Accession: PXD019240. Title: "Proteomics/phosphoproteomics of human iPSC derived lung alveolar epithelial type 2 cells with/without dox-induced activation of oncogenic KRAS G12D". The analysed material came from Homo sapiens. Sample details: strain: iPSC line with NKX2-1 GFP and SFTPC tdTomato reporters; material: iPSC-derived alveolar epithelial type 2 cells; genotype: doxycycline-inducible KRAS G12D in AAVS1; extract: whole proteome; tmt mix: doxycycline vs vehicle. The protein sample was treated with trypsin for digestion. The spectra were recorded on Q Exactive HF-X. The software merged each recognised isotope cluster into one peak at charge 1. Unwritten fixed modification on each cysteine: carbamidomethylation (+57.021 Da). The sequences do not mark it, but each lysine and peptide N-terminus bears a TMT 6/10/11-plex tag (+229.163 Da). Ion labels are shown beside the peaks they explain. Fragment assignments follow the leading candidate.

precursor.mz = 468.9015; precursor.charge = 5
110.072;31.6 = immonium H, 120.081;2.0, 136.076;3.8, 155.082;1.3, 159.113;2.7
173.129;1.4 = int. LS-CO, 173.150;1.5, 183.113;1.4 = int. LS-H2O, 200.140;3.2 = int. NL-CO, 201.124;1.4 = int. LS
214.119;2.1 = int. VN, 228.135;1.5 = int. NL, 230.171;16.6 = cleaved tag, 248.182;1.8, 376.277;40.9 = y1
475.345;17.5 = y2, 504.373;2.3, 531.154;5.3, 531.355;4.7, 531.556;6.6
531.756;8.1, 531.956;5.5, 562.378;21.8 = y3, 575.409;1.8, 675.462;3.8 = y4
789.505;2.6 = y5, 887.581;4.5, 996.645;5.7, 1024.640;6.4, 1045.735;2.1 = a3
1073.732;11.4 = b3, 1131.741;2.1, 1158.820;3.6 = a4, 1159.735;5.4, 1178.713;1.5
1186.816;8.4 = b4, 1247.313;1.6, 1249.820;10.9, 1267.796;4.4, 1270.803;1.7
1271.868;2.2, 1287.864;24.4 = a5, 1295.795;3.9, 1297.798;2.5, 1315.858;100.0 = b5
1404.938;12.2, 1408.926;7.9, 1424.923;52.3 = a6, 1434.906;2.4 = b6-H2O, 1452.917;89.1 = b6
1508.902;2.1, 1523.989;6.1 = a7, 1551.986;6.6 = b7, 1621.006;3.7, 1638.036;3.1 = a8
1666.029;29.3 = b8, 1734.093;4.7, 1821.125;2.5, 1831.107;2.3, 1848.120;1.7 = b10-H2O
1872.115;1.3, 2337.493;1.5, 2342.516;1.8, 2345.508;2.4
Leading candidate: KKELEHVNLSVK [very high]
Modified residues: only the fixed ones
Molecular formula: C95[13C]16H190N22[15N]4O27
Theoretical neutral mass: 2339.4712 Da
Share of listed intensity explained: 77%
Protein match: Golgin subfamily A member 4 (GOLGA4, Q13439)
Protein positions: 1605-1616
Protein's organism: Homo sapiens
Neutral mass: 2339.471 Da